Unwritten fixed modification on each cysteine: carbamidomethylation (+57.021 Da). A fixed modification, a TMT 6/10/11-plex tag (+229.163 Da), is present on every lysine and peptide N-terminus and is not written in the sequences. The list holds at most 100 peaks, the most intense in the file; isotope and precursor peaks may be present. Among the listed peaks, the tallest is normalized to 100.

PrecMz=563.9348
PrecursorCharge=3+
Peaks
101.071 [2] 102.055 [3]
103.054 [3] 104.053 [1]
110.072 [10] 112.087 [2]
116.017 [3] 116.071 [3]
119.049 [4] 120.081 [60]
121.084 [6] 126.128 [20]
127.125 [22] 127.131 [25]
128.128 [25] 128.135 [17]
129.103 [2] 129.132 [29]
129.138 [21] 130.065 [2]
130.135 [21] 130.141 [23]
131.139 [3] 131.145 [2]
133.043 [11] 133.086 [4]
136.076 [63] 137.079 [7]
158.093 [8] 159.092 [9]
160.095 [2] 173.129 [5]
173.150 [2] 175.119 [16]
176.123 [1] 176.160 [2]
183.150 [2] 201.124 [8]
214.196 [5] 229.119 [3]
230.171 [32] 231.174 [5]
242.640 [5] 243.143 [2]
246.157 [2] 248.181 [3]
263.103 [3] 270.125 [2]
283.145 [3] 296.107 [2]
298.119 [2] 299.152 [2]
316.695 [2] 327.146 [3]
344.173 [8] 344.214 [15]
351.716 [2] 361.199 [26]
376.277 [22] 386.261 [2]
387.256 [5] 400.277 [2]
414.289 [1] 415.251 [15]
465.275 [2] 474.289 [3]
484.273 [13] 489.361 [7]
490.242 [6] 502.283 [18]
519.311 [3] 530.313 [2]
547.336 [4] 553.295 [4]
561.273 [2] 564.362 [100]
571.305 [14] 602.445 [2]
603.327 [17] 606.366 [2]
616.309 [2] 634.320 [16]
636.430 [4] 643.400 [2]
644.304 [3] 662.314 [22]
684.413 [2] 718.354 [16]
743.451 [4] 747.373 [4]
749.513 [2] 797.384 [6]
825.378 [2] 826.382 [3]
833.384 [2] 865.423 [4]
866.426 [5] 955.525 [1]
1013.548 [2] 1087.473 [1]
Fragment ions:
y1: 175.12
y2: 361.20
y3: 490.24
y4: 603.33
y5: 718.35
y6: 865.42
b1: 344.21
b2: 415.25
b3: 502.28
b4: 662.31
b5: 825.38
b7: 1087.47
y1-NH3: 158.09
y2-NH3: 344.17
b3-H2O: 484.27
b4-H2O: 644.30
a2: 387.26
a3: 474.29
a4: 634.32
a5: 797.38
internal DI-CO: 201.12
internal DI: 229.12
internal FD: 263.10
Imm-E: 102.06
Imm-R-NH3: 112.09
Imm-F: 120.08
Imm-C(cam): 133.04
Imm-Y: 136.08
Imm-W: 159.09
cleaved tag: 230.17
reporter: 126.13
reporter: 127.13
reporter: 127.13
reporter: 128.13
reporter: 128.14
reporter: 129.13
reporter: 129.14
reporter: 130.14
reporter: 130.14
reporter: 131.14
reporter: 131.15
Imm-F M+1: 121.08
Imm-Y M+1: 137.08
Imm-W M+1: 160.10
y1 M+1: 176.12
cleaved tag M+1: 231.17
Candidates: {"NASCYFDIEWR": 0.99}
PTMs: only the fixed ones | Formula: C73[13C]4H109N18[15N]O22S | Precursor mass error: +0.3 ppm | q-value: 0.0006 | Protein: Fascin (FSCN1, Q16658) | Protein's organism: Homo sapiens | Measured neutral mass: 1688.783 Da

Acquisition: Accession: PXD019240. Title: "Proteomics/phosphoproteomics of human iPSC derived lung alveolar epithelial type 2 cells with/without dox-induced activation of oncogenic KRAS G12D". Sample source (organism): Homo sapiens. The sample: strain: iPSC line with NKX2-1 GFP and SFTPC tdTomato reporters; material: iPSC-derived alveolar epithelial type 2 cells; genotype: doxycycline-inducible KRAS G12D in AAVS1; extract: whole proteome; tmt mix: doxycycline vs vehicle. Peptides were produced with trypsin as the protease. The instrument used was Q Exactive HF-X. Processing: isotope clusters collapsed and converted to charge 1; other peaks left as measured.